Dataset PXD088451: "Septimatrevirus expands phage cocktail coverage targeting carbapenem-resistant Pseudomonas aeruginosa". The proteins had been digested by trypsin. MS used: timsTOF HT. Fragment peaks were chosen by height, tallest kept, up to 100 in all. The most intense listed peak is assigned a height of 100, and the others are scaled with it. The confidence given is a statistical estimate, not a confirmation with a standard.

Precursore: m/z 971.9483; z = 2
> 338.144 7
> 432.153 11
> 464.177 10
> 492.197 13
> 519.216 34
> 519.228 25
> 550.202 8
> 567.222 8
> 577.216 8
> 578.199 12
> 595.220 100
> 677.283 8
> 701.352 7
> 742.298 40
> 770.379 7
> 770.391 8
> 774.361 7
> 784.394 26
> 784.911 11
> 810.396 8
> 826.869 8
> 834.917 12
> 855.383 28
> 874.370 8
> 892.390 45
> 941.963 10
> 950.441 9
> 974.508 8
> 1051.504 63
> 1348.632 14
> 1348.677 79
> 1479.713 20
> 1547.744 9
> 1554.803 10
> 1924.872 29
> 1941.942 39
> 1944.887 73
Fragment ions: int GDQM 432.153, b4 464.177, a5 567.222, b5 595.220, y6 742.298, y7 855.383, b8-H2O 874.370, b8 892.390, y9 1051.504, y12 1348.677, y13 1479.713
Top hit: YGDQMPSLPVLSYDN(deam)SR
Assignment confidence: 85%
Other candidates: something unlisted [15%]
PTMs: deamidation on N15
Molecular formula: C84H127N21O30S
Error: +2.2 ppm
Share of listed intensity explained: 50%
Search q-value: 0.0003
Measured neutral mass: 1941.882 Da
Order not fixed by the main ion series: Y1-Q4, P6-L8, P9-V10, S12-R17